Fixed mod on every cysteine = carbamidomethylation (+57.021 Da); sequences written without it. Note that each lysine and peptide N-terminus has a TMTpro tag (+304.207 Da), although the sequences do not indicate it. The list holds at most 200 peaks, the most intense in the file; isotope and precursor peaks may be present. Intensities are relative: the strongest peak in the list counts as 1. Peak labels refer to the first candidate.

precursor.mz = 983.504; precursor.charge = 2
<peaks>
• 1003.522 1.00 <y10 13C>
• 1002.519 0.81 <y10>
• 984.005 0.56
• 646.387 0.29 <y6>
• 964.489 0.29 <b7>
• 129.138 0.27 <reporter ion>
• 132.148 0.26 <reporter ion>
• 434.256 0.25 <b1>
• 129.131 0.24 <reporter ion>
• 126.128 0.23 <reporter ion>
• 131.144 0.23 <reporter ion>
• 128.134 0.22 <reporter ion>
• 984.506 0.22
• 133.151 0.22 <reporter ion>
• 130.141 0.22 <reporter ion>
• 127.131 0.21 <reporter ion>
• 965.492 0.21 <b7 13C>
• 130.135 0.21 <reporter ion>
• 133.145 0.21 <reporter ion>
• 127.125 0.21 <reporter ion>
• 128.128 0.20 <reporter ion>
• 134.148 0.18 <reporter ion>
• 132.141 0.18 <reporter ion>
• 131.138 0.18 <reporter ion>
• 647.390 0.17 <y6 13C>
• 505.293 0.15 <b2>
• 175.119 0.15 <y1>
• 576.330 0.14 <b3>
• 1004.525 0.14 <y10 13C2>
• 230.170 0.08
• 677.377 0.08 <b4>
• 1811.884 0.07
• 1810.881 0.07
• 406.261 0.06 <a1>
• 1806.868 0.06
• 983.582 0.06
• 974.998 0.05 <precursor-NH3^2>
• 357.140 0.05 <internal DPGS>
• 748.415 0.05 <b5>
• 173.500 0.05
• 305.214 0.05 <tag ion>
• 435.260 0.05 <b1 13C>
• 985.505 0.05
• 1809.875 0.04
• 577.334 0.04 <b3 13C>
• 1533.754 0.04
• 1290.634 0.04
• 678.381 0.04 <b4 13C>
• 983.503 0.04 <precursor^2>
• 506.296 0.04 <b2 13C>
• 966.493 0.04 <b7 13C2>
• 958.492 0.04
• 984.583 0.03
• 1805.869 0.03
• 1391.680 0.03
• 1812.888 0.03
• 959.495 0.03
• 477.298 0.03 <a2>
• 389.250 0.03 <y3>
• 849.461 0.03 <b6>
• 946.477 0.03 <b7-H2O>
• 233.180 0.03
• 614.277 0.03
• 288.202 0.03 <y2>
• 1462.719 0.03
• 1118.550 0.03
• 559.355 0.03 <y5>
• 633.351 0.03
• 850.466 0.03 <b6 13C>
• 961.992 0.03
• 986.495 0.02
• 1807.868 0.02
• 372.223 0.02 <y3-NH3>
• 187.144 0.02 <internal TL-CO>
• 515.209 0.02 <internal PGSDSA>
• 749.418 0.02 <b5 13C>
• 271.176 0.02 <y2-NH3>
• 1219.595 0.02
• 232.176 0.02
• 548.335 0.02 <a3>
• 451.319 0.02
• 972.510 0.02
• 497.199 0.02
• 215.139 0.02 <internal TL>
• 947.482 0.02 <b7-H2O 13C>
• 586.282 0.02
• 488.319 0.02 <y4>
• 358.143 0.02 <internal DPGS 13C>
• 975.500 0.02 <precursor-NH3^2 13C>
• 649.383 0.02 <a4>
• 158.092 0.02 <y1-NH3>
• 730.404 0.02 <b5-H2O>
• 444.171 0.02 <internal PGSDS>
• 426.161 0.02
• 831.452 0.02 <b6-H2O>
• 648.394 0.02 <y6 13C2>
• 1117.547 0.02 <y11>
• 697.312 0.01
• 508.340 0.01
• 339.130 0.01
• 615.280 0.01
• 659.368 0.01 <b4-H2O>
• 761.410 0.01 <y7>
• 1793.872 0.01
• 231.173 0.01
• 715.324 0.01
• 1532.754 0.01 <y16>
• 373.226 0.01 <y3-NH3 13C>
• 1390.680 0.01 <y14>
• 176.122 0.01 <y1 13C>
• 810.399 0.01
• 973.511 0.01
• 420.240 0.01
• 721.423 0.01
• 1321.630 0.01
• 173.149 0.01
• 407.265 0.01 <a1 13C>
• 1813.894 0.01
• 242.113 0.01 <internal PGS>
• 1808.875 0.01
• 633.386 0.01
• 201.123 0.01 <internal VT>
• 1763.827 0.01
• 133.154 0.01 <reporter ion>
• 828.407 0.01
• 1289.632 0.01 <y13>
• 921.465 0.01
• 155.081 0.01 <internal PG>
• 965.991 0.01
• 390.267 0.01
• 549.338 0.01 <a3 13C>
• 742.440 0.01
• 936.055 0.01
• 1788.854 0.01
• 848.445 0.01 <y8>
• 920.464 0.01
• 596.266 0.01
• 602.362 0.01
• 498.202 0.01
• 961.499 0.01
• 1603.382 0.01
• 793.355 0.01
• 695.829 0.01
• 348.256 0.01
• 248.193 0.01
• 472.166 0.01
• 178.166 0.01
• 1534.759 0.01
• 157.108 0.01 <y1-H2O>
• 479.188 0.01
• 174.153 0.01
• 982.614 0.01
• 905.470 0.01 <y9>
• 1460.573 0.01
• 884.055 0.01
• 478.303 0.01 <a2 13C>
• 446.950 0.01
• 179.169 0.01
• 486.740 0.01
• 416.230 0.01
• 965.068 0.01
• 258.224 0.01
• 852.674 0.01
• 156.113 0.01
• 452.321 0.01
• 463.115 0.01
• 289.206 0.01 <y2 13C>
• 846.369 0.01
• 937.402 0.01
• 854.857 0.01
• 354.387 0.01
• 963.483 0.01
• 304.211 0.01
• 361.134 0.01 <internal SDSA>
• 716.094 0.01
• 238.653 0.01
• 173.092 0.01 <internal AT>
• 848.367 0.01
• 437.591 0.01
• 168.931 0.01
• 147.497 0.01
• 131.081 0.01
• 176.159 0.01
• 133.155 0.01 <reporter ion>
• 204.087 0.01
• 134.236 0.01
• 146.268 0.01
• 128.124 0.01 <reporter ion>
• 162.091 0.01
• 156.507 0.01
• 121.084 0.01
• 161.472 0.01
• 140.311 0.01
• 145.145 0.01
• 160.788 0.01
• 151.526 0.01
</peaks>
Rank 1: EAATATDPGSDSAVTLR
Match probability: 0.99
Next best: none close
Modifications: only the fixed ones; Chemical formula: C75[13C]7H137N21[15N]2O32; Protein match: Solute carrier family 30, member 10 (Slc30a10, D3ZJB7); Order taken from the database: none

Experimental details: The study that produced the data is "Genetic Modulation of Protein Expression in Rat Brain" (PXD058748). The analysed material came from Rattus norvegicus. Cleaved with trypsin. Spectra were acquired by HCD fragmentation; the instrument was Orbitrap Fusion.